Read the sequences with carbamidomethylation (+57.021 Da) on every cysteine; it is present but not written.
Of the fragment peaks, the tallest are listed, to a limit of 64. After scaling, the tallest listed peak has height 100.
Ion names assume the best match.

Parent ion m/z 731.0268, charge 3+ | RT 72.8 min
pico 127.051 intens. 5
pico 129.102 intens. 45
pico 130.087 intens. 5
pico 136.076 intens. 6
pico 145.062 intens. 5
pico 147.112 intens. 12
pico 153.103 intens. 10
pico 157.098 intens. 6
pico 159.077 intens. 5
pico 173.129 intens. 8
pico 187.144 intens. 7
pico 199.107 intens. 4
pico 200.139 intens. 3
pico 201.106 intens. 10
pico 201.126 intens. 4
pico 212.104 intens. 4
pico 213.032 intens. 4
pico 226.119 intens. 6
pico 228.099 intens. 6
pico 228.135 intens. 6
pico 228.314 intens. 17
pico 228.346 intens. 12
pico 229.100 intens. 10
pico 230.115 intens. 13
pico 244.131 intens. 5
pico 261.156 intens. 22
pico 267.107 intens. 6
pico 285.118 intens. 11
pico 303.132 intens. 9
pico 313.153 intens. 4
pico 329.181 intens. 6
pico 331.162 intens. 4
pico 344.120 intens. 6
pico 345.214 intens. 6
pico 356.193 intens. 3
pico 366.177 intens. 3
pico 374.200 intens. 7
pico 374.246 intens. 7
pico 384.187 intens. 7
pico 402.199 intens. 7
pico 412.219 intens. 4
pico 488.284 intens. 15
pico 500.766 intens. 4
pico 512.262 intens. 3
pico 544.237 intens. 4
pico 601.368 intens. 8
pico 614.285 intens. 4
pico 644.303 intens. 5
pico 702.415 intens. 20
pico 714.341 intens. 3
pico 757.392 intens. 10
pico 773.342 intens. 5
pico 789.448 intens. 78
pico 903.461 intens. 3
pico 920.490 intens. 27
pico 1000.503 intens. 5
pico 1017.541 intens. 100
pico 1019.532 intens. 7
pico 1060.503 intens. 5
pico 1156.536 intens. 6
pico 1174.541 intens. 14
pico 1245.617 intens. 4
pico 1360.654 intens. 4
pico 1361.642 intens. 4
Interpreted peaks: 1017.541 y9, 789.448 y7, 129.102 y1-H2O, 920.490 y8, 261.156 y2, 702.415 y6, 488.284 y4, 1174.541 b13, 230.115 int TQ, 147.112 y1, 285.118 b4-H2O, 201.106 int PM-CO, 229.100 int PM, 303.132 b4, 601.368 y5, 173.129 int VT-CO, 384.187 b5-H2O, 402.199 b5, 157.098 int GV, 228.099 b3-H2O, 329.181 int VTQ, 228.135 int LN, 1156.536 b13-H2O, 344.120 int DGGN, 145.062 b2, 127.051 b2-H2O, 159.077 int TG, 130.087 y1-NH3, 1060.503 b12, 244.131 y2-NH3, 212.104 int NP, 331.162 int TQT, 500.766 y9-NH3^2, 1245.617 y12, 313.153 int TQT-H2O, 614.285 b7-NH3, 1360.654 y13, 201.126 int VT, 714.341 b8-H2O, 903.461 y8-NH3, 200.139 int LN-CO
Leading candidate: GSTGVTQTVDGGNPMSTLNINK
Probability: 99%
Mods: none
Elemental formula: C89H151N27O35S
Monoisotopic mass: 2190.0587 Da
Error: -0.0 ppm
Bonds covered: 14 of 21
Taxon: Kingella kingae

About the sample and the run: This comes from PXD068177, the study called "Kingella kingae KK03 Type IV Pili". Origin (species): Kingella kingae PYKK081. Conditions of this sample: strain: KK03; genotype: wild type; material: purified type IV pili; medium: chocolate agar. Peptides were generated by digestion with trypsin. Note that the instrument was Orbitrap Exploris 480.